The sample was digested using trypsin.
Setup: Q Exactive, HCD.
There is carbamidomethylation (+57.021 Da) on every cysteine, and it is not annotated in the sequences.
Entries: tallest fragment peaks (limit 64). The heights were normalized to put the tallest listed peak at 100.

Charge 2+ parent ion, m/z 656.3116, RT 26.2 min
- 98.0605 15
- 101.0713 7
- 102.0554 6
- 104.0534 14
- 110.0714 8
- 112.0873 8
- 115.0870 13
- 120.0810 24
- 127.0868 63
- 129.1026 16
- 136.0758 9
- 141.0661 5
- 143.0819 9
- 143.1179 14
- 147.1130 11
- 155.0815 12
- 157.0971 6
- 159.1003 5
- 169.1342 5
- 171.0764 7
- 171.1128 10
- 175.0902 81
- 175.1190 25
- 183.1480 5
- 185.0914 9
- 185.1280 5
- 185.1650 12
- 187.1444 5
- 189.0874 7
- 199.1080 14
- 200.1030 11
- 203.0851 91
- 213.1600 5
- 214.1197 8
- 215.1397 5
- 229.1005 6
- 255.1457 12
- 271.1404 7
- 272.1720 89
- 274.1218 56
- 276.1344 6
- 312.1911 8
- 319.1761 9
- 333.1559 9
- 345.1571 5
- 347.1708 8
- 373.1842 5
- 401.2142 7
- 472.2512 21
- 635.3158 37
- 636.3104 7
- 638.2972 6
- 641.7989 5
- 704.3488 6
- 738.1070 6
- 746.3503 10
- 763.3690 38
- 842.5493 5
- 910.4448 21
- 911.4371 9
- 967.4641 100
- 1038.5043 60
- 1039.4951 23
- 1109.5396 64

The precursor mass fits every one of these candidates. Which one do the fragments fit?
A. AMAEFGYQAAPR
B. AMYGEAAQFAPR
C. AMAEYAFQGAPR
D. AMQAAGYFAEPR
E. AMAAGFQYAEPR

E

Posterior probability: 99%
Peaks accounted for: 101.0713 imm(Q); 102.0554 imm(E); 104.0534 imm(M); 112.0873 imm(R-NH3); 115.0870 int AA-CO; 120.0810 imm(F); 136.0758 imm(Y); 143.0819 int AA; 175.0902 a2; 175.1190 y1; 200.1030 int AAG; 203.0851 b2; 255.1457 y2-NH3; 272.1720 y2; 274.1218 b3; 276.1344 int FQ; 333.1559 int GFQ; 345.1571 b4; 347.1708 int AAGF; 373.1842 y6-H2O^2+; 401.2142 y3; 472.2512 y4; 635.3158 y5; 746.3503 y6-NH3; 763.3690 y6; 910.4448 y7; 967.4641 y8; 1038.5043 y9; 1109.5396 y10